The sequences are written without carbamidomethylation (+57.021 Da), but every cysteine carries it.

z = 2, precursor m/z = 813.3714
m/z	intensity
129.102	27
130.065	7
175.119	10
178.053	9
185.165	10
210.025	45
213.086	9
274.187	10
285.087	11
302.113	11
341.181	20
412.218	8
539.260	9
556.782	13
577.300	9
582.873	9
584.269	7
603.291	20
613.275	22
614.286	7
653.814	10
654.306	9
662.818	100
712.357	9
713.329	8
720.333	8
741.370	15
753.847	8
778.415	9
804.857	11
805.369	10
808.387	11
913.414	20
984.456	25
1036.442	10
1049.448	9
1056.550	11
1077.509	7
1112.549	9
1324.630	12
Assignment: WDPDKAGDKPHMQT
Confidence in the match: 0.99
Close rivals: -
Molecular formula: C70H104N20O23S
Theoretical neutral mass: 1624.7304 Da
Explained intensity: 57%
Cleavages seen: 9 of 13
Protein: Succinate dehydrogenase [ubiquinone] iron-sulfur subunit, mitochondrial (SDHB, P21912)
Precursor neutral mass: 1624.728 Da
Order not fixed by the main ion series: G7-D8, P10-Q13
Peak labels:
| m/z | ion |
|---|---|
| 662.818 | y12²⁺ |
| 984.456 | y9 |
| 613.275 | y5 |
| 913.414 | y8 |
| 341.181 | internal-PDK |
| 741.370 | y6 |
| 556.782 | y10²⁺ |
| 1324.630 | y12 |
| 804.857 | p-NH3²⁺ |
| 302.113 | b2 |
| 653.814 | y12-H2O²⁺ |
| 213.086 | internal-DP |
| 654.306 | y12-NH3²⁺ |
| 1112.549 | y10 |
| 412.218 | internal-PDKA |
| 720.333 | y13²⁺ |
| 713.329 | b6 |
| 753.847 | b13²⁺ |
| 614.286 | y11²⁺ |
| 584.269 | internal-PDKAGD |

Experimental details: Sample species: Homo sapiens. Precursor fragmentation: HCD.